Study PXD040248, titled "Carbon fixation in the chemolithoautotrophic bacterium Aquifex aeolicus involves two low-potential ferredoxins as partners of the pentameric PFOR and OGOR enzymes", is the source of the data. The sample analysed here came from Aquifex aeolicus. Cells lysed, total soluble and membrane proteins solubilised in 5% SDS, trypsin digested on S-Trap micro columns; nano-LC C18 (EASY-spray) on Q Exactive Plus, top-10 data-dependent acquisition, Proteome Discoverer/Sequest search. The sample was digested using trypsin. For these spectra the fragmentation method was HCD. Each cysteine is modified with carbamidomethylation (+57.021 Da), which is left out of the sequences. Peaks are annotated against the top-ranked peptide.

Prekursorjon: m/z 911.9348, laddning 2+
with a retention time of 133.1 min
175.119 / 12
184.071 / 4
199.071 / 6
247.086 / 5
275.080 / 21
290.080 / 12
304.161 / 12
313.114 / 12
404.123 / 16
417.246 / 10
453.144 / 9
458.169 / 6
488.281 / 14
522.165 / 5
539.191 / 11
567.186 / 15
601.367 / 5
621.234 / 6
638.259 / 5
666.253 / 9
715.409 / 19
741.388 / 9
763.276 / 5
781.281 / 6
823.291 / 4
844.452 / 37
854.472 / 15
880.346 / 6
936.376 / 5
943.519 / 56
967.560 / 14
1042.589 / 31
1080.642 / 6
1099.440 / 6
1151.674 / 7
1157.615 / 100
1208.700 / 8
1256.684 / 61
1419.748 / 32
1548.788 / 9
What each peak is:
m/z 175.119: y1
m/z 247.086: a3
m/z 275.080: b3
m/z 290.080: internal-CE
m/z 304.161: y2
m/z 404.123: b4
m/z 417.246: y3
m/z 453.144: internal-CEY
m/z 488.281: y4
m/z 539.191: a5
m/z 567.186: b5
m/z 601.367: y5
m/z 638.259: a6
m/z 666.253: b6
m/z 715.409: y6
m/z 763.276: b7-H2O
m/z 781.281: b7
m/z 844.452: y7
m/z 880.346: b8
m/z 943.519: y8
m/z 1042.589: y9
m/z 1157.615: y10
m/z 1256.684: y11
m/z 1419.748: y12
m/z 1548.788: y13
Possible sequences:
1. GGCEYVDVVENLAIER (confidence 0.99)
PTMs: only the fixed ones
Precursor mass error: -0.9 ppm
Intensity explained: 82%
Backbone bonds with an ion: 13 of 15
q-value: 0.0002
Termini: one end was not made by the enzyme
Stretches of unproven order: G1-C3